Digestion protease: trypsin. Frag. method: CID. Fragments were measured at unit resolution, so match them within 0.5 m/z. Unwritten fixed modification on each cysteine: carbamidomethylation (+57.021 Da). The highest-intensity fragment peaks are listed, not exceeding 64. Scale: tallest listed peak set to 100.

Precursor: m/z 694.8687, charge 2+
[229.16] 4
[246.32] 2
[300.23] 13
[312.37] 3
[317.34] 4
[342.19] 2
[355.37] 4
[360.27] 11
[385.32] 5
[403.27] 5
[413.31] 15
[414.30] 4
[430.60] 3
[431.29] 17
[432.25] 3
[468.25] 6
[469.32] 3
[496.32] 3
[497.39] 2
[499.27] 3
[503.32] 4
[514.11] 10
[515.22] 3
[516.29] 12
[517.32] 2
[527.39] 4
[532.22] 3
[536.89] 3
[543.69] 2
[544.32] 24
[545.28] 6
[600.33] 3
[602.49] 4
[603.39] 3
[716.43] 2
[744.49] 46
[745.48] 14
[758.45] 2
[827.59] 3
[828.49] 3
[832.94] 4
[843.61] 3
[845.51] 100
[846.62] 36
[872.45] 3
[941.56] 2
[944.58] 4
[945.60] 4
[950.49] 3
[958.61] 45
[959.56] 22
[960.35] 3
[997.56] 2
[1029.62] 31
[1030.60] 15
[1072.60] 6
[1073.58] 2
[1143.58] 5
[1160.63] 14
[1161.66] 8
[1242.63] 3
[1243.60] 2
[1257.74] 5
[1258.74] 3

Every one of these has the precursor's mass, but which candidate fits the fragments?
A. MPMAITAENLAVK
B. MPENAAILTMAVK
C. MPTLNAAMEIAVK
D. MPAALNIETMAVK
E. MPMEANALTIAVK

Pick A, MPMAITAENLAVK.

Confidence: very high
Peak assignments:
ion	m/z
y2	246.32
y3-NH3	300.23
y3	317.34
b3-H2O	342.19
b3	360.27
a4	403.27
y4-NH3 or b4-H2O	413.31
b4	431.29
b4 13C	432.25
a5	516.29
y5-NH3	527.39
b5 or y5	544.32
b7	716.43
y7	744.49
y7 13C	745.48
y8	845.51
y8 13C	846.62
y9	958.61
y10	1029.62
y10 13C	1030.60
b10	1072.60
b10 13C	1073.58
b11	1143.58
y11	1160.63
y11 13C	1161.66
b12	1242.63
b12 13C	1243.60
y12	1257.74
y12 13C	1258.74